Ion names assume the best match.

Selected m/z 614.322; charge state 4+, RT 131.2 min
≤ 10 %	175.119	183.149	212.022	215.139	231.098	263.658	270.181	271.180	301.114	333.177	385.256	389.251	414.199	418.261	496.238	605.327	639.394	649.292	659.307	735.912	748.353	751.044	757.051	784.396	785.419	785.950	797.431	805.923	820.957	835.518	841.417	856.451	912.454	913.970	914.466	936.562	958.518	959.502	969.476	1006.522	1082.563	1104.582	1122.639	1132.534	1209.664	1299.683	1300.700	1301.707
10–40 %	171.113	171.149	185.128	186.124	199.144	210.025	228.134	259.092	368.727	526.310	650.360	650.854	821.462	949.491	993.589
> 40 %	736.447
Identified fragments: b2 at 171.113, y1 at 175.119, internal IA at 185.128, y3-H2O²⁺ at 186.124, internal TL at 215.139, b3 at 228.134, y4²⁺ at 263.658, y2-NH3 at 271.180, internal GGAD at 301.114, y6²⁺ at 368.727, y3 at 389.251, b5 at 414.199, y7²⁺ at 418.261, y4 at 526.310, y11²⁺ at 605.327, y5 at 639.394, y6 at 736.447, y7 at 835.518, y8 at 936.562, y9 at 993.589, b11 at 1082.563, y10 at 1122.639, y11 at 1209.664
Call: LGGADIARAEQYSEGTVPLHTLR
Match confidence: 99%
Chemical formula: C106H172N32O35; Backbone bonds with an ion: 14 of 22; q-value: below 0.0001; Protein: Small ribosomal subunit protein uS3 (rpsC, P66552); Residues: 156-178; Organism: Staphylococcus aureus

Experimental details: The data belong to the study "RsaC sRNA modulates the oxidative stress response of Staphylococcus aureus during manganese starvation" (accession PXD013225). organism=Staphylococcus aureus. Sample conditions: material: cytoplasmic proteins; method: label-free nanoLC-MS/MS. Proteins were cut into peptides with trypsin.